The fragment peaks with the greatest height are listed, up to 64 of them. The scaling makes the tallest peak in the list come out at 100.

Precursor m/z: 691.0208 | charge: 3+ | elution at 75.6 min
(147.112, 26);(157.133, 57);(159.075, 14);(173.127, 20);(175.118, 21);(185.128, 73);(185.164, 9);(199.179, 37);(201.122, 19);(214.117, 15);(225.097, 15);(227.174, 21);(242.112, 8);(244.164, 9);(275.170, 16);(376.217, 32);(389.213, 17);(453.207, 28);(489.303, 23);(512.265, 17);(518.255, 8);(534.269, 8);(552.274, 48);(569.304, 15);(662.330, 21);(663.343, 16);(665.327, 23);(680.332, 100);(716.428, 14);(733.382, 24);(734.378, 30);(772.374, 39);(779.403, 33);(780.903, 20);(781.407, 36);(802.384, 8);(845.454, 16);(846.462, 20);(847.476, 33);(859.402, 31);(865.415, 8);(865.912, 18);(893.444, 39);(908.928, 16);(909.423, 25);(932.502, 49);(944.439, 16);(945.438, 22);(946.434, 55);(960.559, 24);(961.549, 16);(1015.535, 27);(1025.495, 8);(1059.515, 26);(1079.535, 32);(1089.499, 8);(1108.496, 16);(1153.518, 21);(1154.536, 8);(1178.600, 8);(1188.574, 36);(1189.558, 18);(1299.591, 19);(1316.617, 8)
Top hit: HSVEVQVNVM[Oxidation]SENILTGAK
ID confidence: confident
Other contenders: nothing close
Modified residues: oxidation on M10
Source protein: Cytosolic acyl coenzyme A thioester hydrolase (ACOT7, O00154)
Location: 134-152
Order not fixed by the main ion series: H1-S2, V3-E4, S11-E12, N13-I14, G17-A18
Explained peaks:
- y1, 147.112
- y2-NH3, 201.122
- b2, 225.097
- y3, 275.170
- y4, 376.217
- b4, 453.207
- y5, 489.303
- b5-H2O, 534.269
- b5, 552.274
- b6, 680.332
- y7, 716.428
- b7, 779.403
- b8, 893.444
- y9, 932.502
- y10-CH4SO, 1015.535
- y10, 1079.535
- y11, 1178.600

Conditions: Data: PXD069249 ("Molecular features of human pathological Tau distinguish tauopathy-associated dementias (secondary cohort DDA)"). This sample is of Homo sapiens origin. Recorded for this sample: material: brain tissue, Brodmann area 39; extract: sarkosyl-insoluble fraction; clinical group: corticobasal degeneration. Protease: trypsin. Peptides were fragmented with HCD and the spectra were recorded on Q Exactive HF.